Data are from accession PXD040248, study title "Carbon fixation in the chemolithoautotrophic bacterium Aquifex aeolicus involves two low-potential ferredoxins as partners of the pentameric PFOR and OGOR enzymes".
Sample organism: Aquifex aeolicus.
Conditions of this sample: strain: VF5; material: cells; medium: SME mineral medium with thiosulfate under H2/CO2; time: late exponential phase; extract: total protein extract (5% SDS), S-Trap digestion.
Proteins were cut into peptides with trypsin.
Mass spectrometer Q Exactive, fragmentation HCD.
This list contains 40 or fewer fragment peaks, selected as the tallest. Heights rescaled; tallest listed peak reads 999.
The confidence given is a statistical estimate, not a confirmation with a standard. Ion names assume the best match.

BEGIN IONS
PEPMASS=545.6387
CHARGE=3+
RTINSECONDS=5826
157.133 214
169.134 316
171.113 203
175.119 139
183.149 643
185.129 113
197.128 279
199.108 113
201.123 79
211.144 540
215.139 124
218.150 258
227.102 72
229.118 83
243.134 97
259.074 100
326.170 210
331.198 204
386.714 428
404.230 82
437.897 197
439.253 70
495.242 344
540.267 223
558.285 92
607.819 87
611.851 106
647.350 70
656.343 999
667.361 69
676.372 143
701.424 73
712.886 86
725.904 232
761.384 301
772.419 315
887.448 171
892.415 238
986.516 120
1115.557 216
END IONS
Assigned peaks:
  169.134 internal PV-CO
  183.149 a(2)
  197.128 internal PV
  199.108 internal PE-CO
  201.123 y(2)-NH3
  211.144 b(2)
  218.150 y(2)
  227.102 internal PE
  229.118 internal VE
  326.170 internal PVE
  386.714 y(7)^2
  437.897 y(12)^3
  439.253 internal LPVE
  540.267 internal PVEVD
  558.285 y(10)^2
  607.819 y(11)^2
  656.343 y(12)^2
  712.886 y(13)^2
  772.419 y(7)
  887.448 y(8)
  986.516 y(9)
  1115.557 y(10)
First choice: IPLPVEVDPEKAEAK
Certainty: 99%
Modified residues: none | Bond coverage: 8 of 14 | Protein: Small heat shock protein (Class I) (hspC, O67316) | Organism: Aquifex aeolicus | Measured neutral mass: 1633.894 Da | Residues whose order the peaks leave open: I1-P2, P9-E13, A14-K15